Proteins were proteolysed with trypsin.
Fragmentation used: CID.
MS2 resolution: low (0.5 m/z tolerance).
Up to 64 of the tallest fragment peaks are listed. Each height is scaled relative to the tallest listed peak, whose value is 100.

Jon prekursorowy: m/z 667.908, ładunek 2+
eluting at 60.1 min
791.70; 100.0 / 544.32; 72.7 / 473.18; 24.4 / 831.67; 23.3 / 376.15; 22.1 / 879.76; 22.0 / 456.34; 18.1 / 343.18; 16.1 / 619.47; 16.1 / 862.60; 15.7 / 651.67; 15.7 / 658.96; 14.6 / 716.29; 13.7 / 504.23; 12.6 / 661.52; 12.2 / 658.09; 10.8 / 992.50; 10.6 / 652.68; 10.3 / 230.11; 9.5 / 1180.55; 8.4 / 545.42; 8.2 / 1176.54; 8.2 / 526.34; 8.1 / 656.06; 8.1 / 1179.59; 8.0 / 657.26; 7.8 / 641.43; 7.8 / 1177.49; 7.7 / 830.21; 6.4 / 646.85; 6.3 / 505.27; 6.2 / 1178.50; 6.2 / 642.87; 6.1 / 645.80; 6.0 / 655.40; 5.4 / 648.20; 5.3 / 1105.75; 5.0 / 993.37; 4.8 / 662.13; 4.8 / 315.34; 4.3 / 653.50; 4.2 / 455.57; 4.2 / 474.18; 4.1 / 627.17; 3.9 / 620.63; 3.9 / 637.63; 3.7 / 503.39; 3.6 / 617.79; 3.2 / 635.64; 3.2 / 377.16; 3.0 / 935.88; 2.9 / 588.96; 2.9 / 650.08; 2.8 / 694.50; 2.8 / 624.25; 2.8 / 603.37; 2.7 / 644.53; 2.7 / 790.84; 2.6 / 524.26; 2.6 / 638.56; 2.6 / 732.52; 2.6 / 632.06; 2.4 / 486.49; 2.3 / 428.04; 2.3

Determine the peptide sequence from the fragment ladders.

Given a precursor m/z of 667.908 and a charge of 2+, the neutral mass equals 1333.801 Da.

For the y series, read from the C-terminus and start from water plus a proton (19.018):
y1 376.15: +357.13 = K(+229.16)
y2 473.18: +97.03 = P
y3 544.32: +71.14 = A
y5 716.29: +171.97 = maybe A + T, or D + G; order not shown
y7 992.50: +276.21 = maybe E + F, or E + M(+15.99), or L/I + Y; order not shown
Gap between the last y ion and the whole peptide (MH+): 342.31 = L/I with the terminal +229.16

b series, N-terminal residue first, counted from a proton (1.007):
b1 343.18: +342.17 = L/I with the terminal +229.16
b2 456.34: +113.16 = L/I
b3 619.47: +163.13 = Y
b5 791.70: +172.23 = maybe A + T, or D + G; order not shown
b6 862.60: +70.90 = A
Delta mass, final b ion to full peptide (MH+ minus water): 454.20 = maybe K(+229.16) + P; order not shown

Partial sequence: (tmt)-LLY[172.23 Da]APK(tmt). Read L as L or I.

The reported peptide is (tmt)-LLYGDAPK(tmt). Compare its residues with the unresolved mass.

GD weighs 172.048, for the gap of 172.23.
The whole peptide comes to 1333.801 Da, against 1333.801 measured.

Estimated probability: 99%
Annotation:
791.70,b5
544.32,y3
473.18,y2
376.15,y1
456.34,b2
343.18,b1
619.47,b3
862.60,b6
658.96,parent-18(2+)
716.29,y5
992.50,y7
545.42,y3 iso1
526.34,y3-18
641.43,y4-18
993.37,y7 iso1
315.34,a1
474.18,y2 iso1
620.63,b3 iso1
377.16,y1 iso1